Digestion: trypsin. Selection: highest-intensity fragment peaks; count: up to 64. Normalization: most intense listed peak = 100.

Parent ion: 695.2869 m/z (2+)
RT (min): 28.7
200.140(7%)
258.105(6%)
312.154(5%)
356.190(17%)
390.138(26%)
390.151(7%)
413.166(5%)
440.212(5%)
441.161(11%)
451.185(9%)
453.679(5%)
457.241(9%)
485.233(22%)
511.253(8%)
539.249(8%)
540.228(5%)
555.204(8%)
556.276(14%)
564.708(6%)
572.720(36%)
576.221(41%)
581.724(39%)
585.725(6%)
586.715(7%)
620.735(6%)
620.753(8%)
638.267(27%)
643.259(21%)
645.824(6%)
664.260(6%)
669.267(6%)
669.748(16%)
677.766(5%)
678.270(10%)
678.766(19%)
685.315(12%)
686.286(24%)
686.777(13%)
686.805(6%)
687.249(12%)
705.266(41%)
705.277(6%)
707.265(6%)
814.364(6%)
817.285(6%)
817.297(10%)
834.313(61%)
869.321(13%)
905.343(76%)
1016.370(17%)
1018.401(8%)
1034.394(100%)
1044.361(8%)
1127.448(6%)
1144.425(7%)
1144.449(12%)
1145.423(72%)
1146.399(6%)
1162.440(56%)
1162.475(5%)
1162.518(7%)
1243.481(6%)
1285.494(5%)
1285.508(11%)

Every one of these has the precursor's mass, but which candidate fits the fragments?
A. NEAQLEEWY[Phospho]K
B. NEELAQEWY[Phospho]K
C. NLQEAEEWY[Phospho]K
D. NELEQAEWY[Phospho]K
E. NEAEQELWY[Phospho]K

C
Tally of matched b and y ions: 9 for A, 7 for B, 15 for C, 7 for D and 5 for E.

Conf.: confident, 99%
Peaks accounted for:
200.14: a2
356.19: b3
390.14: y2
457.24: a4
485.23: b4
539.25: b5-NH3
556.28: b5
572.72: y8-H2O^2
576.22: y3
581.72: y8^2
638.27: y9^2
685.32: b6
686.29: precursor-H2O^2
686.78: precursor-NH3^2
687.25: y4-H2O
705.27: y4
814.36: b7
817.29: y5-NH3
834.31: y5
905.34: y6
1016.37: y7-H2O
1034.39: y7
1144.43: y8-H2O
1145.42: y8-NH3
1162.44: y8
1243.48: b9